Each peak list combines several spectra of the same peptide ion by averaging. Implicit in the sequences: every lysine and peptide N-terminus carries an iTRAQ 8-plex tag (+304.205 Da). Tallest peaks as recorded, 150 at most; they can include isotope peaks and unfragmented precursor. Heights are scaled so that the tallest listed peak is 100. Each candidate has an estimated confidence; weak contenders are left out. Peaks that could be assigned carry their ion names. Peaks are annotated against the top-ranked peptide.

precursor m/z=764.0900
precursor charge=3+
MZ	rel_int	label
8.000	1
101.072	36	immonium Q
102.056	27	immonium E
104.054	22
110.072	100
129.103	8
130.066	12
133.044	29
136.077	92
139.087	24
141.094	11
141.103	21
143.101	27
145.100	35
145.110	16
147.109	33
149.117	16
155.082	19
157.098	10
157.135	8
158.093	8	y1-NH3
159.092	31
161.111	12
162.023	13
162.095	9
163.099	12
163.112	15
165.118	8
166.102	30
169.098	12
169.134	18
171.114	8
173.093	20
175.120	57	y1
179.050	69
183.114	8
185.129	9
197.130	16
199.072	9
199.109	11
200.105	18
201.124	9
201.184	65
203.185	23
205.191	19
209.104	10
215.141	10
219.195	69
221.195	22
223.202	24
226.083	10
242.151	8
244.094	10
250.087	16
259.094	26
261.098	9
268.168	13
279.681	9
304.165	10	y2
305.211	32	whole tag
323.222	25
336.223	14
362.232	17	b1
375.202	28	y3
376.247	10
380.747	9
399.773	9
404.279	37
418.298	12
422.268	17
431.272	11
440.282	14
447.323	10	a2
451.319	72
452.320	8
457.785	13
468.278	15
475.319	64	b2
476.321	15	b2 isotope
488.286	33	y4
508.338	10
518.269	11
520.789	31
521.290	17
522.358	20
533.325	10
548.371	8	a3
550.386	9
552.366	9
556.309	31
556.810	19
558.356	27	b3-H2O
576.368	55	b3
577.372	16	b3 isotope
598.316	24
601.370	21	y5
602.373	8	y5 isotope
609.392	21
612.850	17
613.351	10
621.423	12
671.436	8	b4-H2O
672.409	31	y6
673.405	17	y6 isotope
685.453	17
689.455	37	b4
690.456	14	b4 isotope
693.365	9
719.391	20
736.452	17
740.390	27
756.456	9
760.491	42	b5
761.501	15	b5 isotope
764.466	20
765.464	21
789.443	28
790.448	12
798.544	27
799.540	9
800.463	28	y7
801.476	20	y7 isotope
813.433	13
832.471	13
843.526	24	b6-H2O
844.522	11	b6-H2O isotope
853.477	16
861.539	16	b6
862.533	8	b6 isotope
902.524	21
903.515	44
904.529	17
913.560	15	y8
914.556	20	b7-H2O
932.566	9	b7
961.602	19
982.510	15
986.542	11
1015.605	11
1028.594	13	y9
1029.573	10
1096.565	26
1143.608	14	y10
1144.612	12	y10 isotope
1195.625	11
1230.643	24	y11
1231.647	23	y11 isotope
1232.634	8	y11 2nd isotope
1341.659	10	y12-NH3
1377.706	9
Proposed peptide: GLTLATAQSDDLQALLAER
How sure: high, 99%
PTMs: only the fixed ones
Intensity explained: 29%
Backbone bonds with an ion: 18 of 18
From protein: Tyrosine recombinase XerD (xerD, P0A8P8)
Residues: 44-62
Residues the ladder does not order: none

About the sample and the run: The sample derives from Escherichia coli. Frag. method: HCD.